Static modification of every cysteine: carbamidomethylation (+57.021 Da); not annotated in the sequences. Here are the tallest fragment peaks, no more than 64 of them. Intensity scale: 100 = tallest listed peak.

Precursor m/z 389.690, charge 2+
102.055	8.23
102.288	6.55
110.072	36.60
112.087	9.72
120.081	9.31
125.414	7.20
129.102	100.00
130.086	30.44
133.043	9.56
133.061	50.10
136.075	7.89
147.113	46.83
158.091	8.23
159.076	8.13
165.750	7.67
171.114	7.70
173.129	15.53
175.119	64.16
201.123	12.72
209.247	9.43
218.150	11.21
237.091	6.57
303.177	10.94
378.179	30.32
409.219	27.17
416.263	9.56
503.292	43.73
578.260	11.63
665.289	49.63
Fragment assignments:
* 102.055 = Imm-E
* 129.102 = y1-H2O
* 130.086 = y1-NH3
* 133.043 = Imm-C(cam)
* 147.113 = y1
* 173.129 = a2
* 201.123 = b2
* 218.150 = y2
* 378.179 = y3
* 578.260 = y5
* 665.289 = y6
Leading candidate: LSAECAK (90%)
PTMs: only the fixed ones
Elemental formula: C31H55N9O12S
Calculated monoisotopic mass: 777.3691 Da
Source protein: Insulin-degrading enzyme (IDE, P14735)
Protein positions: 900-906
Protein's organism: Homo sapiens
Measured neutral mass: 777.365 Da

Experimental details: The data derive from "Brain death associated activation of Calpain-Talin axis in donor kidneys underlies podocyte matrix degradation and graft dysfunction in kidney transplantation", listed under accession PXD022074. Source organism: Homo sapiens. Experimental condition: run type: fraction series; material: kidney cortex biopsy, pooled; fraction: gel slice 07. The proteins underwent trypsin digestion. Instrument used: Q Exactive HF.